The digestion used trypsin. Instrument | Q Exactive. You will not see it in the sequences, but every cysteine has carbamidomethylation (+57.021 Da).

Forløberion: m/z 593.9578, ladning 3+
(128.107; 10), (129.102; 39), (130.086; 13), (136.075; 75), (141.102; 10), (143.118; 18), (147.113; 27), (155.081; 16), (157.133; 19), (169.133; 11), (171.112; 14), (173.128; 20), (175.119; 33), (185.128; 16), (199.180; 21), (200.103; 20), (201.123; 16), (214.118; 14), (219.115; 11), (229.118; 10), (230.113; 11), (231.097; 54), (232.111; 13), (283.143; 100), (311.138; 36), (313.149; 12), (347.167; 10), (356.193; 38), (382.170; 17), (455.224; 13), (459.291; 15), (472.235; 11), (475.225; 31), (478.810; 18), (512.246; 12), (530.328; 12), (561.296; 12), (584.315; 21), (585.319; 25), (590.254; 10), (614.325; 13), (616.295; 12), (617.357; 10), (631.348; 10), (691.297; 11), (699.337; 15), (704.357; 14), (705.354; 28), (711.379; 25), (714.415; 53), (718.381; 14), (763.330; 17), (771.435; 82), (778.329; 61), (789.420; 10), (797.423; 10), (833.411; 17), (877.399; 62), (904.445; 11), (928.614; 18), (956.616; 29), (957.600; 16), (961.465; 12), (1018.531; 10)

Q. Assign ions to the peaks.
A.
147.113: y1 +K
459.291: y5
530.328: y6 +A
617.357: y7 +S
714.415: y8 +P
771.435: y9 +G
201.123: b2 +VT
616.295: b6
763.330: b7 +M(ox)
129.102: y1-H2O
130.086: y1-NH3
173.128: a2

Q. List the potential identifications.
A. VTQTEGM(ox)M(ox)VGPSAGAAIK 99%